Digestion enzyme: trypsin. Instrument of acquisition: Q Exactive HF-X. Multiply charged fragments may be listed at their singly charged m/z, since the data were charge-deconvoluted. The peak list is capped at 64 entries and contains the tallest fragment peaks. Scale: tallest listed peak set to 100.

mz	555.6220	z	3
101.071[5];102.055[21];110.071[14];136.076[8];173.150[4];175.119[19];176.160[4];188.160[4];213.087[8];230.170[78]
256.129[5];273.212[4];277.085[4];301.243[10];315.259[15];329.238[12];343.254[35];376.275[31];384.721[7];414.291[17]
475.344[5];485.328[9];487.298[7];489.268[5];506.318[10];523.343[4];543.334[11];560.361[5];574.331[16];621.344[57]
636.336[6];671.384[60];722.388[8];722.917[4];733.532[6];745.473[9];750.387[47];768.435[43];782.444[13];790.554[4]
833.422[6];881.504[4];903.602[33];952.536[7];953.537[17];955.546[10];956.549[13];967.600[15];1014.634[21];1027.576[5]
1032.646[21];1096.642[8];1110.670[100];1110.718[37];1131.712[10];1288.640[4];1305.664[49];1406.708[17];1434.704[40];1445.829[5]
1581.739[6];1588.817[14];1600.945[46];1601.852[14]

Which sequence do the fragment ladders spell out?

The precursor, m/z 555.6220 with charge state 3+, has neutral mass 1663.844 Da.

y series (read from the C-terminus; start 19.018, water plus a proton):
y1 175.119: +156.101 = R
y 487.298: +312.179 = a gap that this step does not resolve
y 574.331: +87.033 = S
y 671.384: +97.053 = P
y 768.435: +97.051 = P
Gap between the last y ion and the whole peptide (MH+): 896.42 = a gap that this step does not resolve

Reading from the N-terminal end, the b series starts at a proton (1.007):
b1 343.254: +342.247 = L/I with the terminal +229.16
b2 506.318: +163.064 = Y
b3 621.344: +115.026 = D
b4 750.387: +129.043 = E

Given the precursor mass, the b ion at 750.387 and the y ion at 768.435 break bonds that are 147.04 apart: M(+15.99)

What the steps support is [+229.1629]-LYDEM[+15.9949]PPS<gap 312.179>R; they leave the rest open. Each L may be isoleucine.

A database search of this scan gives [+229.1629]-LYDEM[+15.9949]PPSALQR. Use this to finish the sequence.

- ALQ: calculated 312.180, observed 312.179
The peptide's calculated mass is 1663.844 Da.

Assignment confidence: very high
Interpreted peaks:
  101.071 imm. Q
  102.055 imm. E
  136.076 imm. Y
  175.119 y1
  230.170 cleaved tag
  256.129 internal PSA
  315.259 a1
  343.254 b1
  384.721 y7++
  487.298 y4
  506.318 b2
  574.331 y5
  621.344 b3
  671.384 y6
  722.388 a4
  750.387 b4
  768.435 y7
  833.422 b5-CH4SO